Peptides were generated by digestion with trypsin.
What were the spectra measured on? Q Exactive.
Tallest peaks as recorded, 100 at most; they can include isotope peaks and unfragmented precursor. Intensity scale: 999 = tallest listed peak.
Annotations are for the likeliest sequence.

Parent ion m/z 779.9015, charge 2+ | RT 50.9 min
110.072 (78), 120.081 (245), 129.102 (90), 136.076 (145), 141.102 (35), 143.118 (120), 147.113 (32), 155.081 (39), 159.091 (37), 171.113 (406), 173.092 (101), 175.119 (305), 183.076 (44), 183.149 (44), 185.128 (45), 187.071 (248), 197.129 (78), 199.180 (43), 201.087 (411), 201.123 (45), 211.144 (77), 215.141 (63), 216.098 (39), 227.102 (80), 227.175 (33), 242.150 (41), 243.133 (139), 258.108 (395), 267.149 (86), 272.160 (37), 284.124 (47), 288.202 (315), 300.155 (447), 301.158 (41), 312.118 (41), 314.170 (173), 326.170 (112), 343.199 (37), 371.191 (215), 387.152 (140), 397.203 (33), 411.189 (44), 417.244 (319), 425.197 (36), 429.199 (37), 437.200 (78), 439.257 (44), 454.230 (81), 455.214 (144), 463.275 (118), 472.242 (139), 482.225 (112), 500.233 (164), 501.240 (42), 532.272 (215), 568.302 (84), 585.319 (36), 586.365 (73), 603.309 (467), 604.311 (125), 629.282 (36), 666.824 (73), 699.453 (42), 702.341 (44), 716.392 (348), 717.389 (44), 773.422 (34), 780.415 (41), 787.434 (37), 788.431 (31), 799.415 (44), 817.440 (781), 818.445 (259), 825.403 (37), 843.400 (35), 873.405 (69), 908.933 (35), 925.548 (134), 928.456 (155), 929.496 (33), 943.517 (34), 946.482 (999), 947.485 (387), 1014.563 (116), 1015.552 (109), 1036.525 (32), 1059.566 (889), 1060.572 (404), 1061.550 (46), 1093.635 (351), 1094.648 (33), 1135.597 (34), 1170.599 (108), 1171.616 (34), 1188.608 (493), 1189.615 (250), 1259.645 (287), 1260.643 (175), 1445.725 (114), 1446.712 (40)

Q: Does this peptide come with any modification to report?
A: No modification to report.

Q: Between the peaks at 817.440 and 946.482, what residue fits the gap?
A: gap=129.042; residue=glutamate (E); residue mass=129.043

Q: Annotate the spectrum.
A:
175.119	y1
288.202	y2
417.244	y3
532.272	y4
603.309	y5
716.392	y6
817.440	y7
946.482	y8
1059.566	y9
1188.608	y10
1259.645	y11
171.113	b2
300.155	b3
371.191	b4
500.233	b5
843.400	b8
1170.599	y10-H2O
482.225	b5-H2O
825.403	b8-H2O
143.118	a2
272.160	a3
343.199	a4
472.242	a5
173.092	int EA-CO
183.076	int EA-H2O
185.128	int LA
187.071	int GE
197.129	int TL-H2O
201.087	int EA
215.141	int TL
243.133	int EL
258.108	int GEA
314.170	int AEL
387.152	int GEAE
429.199	int LADE
301.158	b3 M+1
501.240	b5 M+1
604.311	y5 M+1
717.389	y6 M+1
818.445	y7 M+1
947.485	y8 M+1
1060.572	y9 M+1
1189.615	y10 M+1
1260.643	y11 M+1

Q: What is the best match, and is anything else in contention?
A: LGEAELETLADELR
Estimated probability: 99%